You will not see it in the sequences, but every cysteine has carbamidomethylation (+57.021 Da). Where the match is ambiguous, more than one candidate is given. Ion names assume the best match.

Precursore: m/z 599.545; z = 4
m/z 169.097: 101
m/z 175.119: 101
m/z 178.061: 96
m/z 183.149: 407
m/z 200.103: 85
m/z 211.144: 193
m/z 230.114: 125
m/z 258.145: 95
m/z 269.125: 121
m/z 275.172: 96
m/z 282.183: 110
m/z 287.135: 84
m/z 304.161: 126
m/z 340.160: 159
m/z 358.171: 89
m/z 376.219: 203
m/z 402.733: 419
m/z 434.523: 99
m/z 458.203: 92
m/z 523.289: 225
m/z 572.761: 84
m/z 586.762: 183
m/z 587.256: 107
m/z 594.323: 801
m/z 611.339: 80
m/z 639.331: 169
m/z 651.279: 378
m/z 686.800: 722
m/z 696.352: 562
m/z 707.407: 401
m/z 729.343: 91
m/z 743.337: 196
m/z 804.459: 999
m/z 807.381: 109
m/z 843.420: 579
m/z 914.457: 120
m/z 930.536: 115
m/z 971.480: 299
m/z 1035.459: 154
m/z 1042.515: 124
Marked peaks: 258.15 -> y2-NH3, 275.17 -> y2, 282.18 -> internal-ALP, 287.14 -> b5-H2O^2, 376.22 -> y3, 402.73 -> y7^2, 523.29 -> y4, 594.32 -> y5, 707.41 -> y6, 804.46 -> y7
Shortlist:
1) (ac)-KGDTFSCM(ox)VGHEALPLAFTQK	0.15
2) K(ac)GDTFSCM(ox)VGHEALPLAFTQK	0.15

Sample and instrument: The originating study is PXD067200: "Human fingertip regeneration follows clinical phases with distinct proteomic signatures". The material is from Homo sapiens. Experimental condition: material: wound fluid; clinical group: fingertip amputation wound; treatment: silicone finger cap. Digestion: trypsin. Acquisition instrument: Q Exactive HF.